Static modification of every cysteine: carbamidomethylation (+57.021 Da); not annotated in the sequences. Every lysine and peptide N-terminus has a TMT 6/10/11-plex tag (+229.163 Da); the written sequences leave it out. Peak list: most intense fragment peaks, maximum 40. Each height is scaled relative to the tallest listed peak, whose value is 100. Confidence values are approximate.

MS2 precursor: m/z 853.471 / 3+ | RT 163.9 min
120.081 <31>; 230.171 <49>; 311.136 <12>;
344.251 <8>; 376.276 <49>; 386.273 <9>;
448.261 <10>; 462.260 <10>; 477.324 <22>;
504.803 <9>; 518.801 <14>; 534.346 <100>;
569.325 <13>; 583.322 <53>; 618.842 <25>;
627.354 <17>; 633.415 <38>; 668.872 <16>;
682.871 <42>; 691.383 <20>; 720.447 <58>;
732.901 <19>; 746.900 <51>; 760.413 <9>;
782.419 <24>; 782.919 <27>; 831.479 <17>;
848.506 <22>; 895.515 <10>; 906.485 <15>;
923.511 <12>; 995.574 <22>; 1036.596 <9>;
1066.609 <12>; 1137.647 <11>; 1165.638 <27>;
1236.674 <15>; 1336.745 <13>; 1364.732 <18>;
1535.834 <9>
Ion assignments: 376.28 = y1, 477.32 = y2, 534.35 = y3, 633.42 = y4, 720.45 = y5, 848.51 = y6, 995.57 = y7, 1066.61 = y8, 386.27 = b1, 923.51 = b5, 462.26 = b5^2+, 1036.60 = b6, 518.80 = b6^2+, 1165.64 = b7, 583.32 = b7^2+, 1236.67 = b8, 618.84 = b8^2+, 1364.73 = b9, 682.87 = b9^2+, 746.90 = b10^2+, 782.42 = b11^2+, 831.48 = y6-NH3, 906.49 = b5-NH3, 895.52 = a5, 1137.65 = a7, 1336.75 = a9, 120.08 = imm(F), 230.17 = tag ion, 782.92 = b11^2+ isotope
Best candidate: RWFGFLEAQQAFQSVGTK (secure)
Molecular formula: C114[13C]8H182N28[15N]2O30; Calculated mass: 2557.3847 Da; Share of listed intensity explained: 85%; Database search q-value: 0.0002; Stretches of unproven order: W2-F5

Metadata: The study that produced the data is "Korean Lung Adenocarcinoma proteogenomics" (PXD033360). Origin (species): Homo sapiens. Experimental condition: material: lung tissue; clinical group: never-smoker lung adenocarcinoma without EGFR or ALK alteration; extract: tryptic peptides, high-pH reversed-phase fraction, global proteome; fraction: 3. Proteins were subjected to digestion with trypsin. MS/MS on Q Exactive, fragmentation by HCD.